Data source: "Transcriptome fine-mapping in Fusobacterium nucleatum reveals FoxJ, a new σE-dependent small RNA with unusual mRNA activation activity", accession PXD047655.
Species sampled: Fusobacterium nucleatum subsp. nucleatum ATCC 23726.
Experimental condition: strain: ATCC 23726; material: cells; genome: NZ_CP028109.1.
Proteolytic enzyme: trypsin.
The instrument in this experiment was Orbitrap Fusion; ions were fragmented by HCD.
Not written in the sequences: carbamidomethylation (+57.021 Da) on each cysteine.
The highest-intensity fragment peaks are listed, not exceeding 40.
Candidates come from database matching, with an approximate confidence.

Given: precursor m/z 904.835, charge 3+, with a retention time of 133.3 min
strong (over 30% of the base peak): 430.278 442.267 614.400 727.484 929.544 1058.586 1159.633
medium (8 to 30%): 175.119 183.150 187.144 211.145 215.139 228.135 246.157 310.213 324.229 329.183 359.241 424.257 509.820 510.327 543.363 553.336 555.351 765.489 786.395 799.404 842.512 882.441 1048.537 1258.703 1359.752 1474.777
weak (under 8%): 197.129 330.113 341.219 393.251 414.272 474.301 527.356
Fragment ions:
- y1 +R, 175.119
- y2 +A, 246.157
- y3 +L, 359.241
- y4 +A, 430.278
- y5 +I, 543.363
- y6 +A, 614.400
- y7 +L, 727.484
- y8 +D, 842.512
- y9 +S, 929.544
- y10 +E, 1058.586
- y11 +T, 1159.633
- y12 +V, 1258.703
- y13 +T, 1359.752
- y14 +D, 1474.777
- b2 +IT, 215.139
- b4 +LN, 442.267
- b5 +L, 555.351
- b7 +PI, 765.489
- b2-H2O, 197.129
- b3-H2O, 310.213
- b4-H2O, 424.257
- a2, 187.144
- a4, 414.272
- a5, 527.356
- internal-LP-CO, 183.150
- internal-LP, 211.145
- internal-LN, 228.135
- internal-LPI, 324.229
- internal-TLN, 329.183
- internal-LNL, 341.219
- internal-PILSAA, 553.336
Assignment: ITLNLPILSAAMDTVTESDLAIALAR, 0.99
Share of listed intensity explained: 88%
Bond coverage: 18 of 25
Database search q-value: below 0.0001
From protein: Inosine-5'-monophosphate dehydrogenase (guaB, D5RBF8)
Location: 39-64
Protein's organism: Fusobacterium nucleatum
Observed mass: 2711.483 Da